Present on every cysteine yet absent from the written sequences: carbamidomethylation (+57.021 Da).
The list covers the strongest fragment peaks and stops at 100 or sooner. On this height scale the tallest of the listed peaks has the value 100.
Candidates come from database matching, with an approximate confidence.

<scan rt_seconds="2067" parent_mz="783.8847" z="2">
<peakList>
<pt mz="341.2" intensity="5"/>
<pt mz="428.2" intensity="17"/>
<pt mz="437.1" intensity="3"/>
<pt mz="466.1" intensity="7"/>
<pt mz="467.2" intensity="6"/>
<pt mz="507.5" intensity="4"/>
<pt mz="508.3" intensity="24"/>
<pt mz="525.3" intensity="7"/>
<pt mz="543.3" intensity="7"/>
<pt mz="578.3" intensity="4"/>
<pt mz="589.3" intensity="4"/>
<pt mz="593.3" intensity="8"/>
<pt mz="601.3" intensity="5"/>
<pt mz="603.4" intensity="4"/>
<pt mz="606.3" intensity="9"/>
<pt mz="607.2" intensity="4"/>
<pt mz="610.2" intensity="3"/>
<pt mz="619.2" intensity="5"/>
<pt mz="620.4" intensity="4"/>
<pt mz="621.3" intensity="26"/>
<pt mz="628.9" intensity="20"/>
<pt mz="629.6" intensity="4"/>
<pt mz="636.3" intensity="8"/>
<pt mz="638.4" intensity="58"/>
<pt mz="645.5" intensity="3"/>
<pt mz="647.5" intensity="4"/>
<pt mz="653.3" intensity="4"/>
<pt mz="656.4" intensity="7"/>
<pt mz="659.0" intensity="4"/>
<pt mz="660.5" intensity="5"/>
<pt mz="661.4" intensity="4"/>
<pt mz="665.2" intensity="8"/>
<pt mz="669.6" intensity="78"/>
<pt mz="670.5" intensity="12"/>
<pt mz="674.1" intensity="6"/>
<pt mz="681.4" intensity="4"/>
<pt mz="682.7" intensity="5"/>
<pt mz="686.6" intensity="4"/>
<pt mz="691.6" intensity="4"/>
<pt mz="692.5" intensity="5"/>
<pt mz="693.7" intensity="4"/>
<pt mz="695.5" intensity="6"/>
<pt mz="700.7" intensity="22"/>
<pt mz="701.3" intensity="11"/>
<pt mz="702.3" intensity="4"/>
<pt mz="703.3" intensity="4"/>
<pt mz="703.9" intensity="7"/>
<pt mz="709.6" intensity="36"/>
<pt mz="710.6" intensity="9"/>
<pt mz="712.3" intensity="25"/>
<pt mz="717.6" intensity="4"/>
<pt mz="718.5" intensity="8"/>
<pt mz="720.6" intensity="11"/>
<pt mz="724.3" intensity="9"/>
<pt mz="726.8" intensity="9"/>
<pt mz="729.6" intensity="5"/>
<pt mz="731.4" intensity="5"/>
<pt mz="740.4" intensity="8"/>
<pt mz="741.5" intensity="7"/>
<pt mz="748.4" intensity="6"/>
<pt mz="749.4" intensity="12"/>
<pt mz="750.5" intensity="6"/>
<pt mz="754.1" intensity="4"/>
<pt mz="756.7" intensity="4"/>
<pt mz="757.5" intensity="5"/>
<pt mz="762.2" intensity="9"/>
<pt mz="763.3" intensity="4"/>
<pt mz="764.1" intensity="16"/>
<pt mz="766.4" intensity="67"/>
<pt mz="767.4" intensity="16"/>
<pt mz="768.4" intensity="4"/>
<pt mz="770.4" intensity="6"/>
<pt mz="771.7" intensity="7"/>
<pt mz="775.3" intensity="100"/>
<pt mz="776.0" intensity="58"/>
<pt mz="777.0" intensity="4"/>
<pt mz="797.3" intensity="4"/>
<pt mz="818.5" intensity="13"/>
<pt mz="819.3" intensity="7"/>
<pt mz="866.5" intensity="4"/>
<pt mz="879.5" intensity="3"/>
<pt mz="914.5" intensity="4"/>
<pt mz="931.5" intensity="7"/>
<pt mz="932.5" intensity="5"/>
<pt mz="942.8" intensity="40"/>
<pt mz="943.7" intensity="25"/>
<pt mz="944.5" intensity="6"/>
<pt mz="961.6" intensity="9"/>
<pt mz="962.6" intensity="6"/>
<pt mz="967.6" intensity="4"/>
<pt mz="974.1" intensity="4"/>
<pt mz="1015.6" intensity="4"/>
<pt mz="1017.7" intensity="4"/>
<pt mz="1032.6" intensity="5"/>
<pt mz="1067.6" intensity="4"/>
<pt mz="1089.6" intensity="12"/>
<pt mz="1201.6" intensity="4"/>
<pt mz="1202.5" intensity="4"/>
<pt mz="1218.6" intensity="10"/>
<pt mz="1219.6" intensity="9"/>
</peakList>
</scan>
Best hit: QRASYPDITGEKAM
Confidence in the match: secure
Alternative assignments: none close
Modifications: none
Molecular formula: C66H107N19O23S
Monoisotopic mass: 1565.7508 Da
Error: +2.6 ppm
Matched intensity: 25%
Backbone bonds with an ion: 7 of 13
Species: Homo sapiens
Peaks accounted for:
  578.3 a_5
  589.3 b_5-NH3
  606.3 b_5
  607.2 b_5 M+1
  636.3 y_6
  709.6 b_13++
  731.4 y_7-H2O
  749.4 y_7
  750.5 y_7 M+1
  775.3 parent-H2O++
  818.5 b_7
  819.3 b_7 M+1
  914.5 b_8-NH3
  931.5 b_8
  932.5 b_8 M+1
  961.6 y_9
  962.6 y_9 M+1
  1015.6 b_9-NH3
  1032.6 b_9
  1089.6 b_10
  1201.6 b_11-NH3
  1218.6 b_11
  1219.6 b_11 M+1

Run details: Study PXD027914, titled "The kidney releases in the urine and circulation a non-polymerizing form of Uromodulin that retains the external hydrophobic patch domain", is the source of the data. Taxon: Homo sapiens. The sample: method: Orbitrap Fusion Lumos, chymotrypsin digest, CID. The sample was digested using chymotrypsin. Fragmentation used: CID. Fragment masses are of low resolution, good to about 0.5 m/z.